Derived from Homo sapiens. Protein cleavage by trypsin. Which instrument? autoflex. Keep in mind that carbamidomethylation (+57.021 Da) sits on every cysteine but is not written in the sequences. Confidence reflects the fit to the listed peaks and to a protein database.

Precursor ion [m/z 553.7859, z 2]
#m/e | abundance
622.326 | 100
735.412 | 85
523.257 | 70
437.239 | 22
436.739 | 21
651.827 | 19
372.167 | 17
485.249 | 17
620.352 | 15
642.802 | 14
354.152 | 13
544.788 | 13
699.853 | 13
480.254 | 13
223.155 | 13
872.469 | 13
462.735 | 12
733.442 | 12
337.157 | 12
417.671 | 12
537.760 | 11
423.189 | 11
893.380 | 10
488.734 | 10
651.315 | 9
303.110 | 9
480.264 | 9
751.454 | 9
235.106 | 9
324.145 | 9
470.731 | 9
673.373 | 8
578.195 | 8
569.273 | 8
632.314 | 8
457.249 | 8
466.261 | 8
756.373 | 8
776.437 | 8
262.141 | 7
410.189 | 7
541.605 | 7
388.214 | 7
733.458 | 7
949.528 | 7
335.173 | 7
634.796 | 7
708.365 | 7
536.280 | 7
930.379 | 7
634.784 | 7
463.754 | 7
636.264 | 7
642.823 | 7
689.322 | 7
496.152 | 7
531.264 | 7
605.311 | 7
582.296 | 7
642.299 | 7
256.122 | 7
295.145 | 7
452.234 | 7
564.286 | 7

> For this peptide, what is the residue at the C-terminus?
Arginine (R)

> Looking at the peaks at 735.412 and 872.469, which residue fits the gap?
The match is histidine (H): gap 137.057, residue mass 137.059.

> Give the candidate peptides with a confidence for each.
FSHLVGYGAR
Confidence: 0.99
Runners-up: -

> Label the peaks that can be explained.
y6+ (622.326); y7+ (735.412); y5+ (523.257); y8++ isotope (437.239); y8++ (436.739); b3+ (372.167); b4+ (485.249); b3-H2O+ (354.152); prec-H2O++ (544.788); y9++ (480.254); y8+ (872.469); b2+ (235.106)

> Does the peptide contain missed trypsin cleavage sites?
It has none.

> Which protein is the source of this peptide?
Mitochondrial intermediate peptidase (MIPEP, Q99797), residues 622 to 631.

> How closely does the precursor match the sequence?
Calc. m/z 553.7907, error -8.7 ppm.